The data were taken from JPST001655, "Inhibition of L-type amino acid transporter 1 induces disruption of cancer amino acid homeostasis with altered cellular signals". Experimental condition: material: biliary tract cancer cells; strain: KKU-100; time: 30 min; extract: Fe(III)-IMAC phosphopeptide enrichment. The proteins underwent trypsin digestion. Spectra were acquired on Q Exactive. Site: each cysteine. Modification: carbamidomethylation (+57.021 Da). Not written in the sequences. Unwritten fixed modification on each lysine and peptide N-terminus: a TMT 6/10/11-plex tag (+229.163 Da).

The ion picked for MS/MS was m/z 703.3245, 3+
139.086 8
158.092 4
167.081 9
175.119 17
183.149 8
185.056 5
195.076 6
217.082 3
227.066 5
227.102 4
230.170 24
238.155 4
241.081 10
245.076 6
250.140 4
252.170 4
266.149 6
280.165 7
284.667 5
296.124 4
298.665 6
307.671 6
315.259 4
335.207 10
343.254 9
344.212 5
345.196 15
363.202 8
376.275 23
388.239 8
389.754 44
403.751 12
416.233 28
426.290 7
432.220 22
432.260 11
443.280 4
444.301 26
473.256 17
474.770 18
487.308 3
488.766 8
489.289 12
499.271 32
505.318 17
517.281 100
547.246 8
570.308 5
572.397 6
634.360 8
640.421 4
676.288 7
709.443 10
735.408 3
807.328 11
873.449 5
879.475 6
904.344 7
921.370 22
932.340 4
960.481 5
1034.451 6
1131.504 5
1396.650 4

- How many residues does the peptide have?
  Length: 16 residues.

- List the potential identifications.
  DATPPVS[+79.9663]PINMEDQER
ID confidence: confident

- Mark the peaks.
  m/z 158.09: y1-NH3
m/z 175.12: y1
m/z 217.08: int(ED-CO)
m/z 227.07: int(ED-H2O)
m/z 230.17: whole tag
m/z 245.08: int(ED)
m/z 345.20: b1
m/z 388.24: a2
m/z 416.23: b2
m/z 432.22: y3
m/z 489.29: a3
m/z 499.27: b3-H2O
m/z 517.28: b3
m/z 547.25: y4
m/z 676.29: y5
m/z 807.33: y6
m/z 879.48: b7-H3PO4
m/z 904.34: y7-NH3
m/z 921.37: y7
m/z 1034.45: y8
m/z 1131.50: y9
m/z 1396.65: y12-H3PO4

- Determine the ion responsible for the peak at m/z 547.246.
  The peak at m/z 547.246 is assigned to y4, which represents the last 4 residues (DQER), charge 1+.